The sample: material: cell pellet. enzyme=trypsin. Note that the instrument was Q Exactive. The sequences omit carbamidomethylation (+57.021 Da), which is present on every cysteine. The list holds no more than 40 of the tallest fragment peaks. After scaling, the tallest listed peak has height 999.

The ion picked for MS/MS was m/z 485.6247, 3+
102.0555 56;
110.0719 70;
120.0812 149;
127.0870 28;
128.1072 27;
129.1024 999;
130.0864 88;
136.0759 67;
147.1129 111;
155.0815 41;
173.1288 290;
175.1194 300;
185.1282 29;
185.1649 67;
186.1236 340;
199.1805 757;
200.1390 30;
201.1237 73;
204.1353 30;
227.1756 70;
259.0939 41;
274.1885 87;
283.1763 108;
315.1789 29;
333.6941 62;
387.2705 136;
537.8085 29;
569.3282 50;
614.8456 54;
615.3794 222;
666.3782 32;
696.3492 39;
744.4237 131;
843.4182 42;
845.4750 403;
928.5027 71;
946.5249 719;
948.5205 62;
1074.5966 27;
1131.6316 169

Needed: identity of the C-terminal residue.
The residue is arginine (R).

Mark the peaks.
- 175.1194: y1 +R
- 274.1885: y2 +V
- 387.2705: y3 +L
- 615.3794: y5 +EV
- 744.4237: y6 +E
- 845.4750: y7 +T
- 946.5249: y8 +T
- 1074.5966: y9 +K
- 537.8085: y9(2+)
- 1131.6316: y10 +G
- 614.8456: y11(2+) +P
- 227.1756: b2 +II
- 928.5027: y8-18
- 199.1805: a2
- 127.0870: internal PG-28
- 155.0815: internal PG
- 186.1236: internal GK
- 259.0939: internal EE
- 283.1763: internal PGK
- 102.0555: immonium E

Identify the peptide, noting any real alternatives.
IIPGKTTEEVLVR [almost certain, 99%]

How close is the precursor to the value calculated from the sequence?
We calculate m/z 485.6241, so the error is +1.3 ppm.

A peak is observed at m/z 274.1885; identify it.
Ion y2 is the peak at m/z 274.1885: the last 2 residues (VR), charge 1+.

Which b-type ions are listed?
b2.

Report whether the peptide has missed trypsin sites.
Missed after K5; count 1.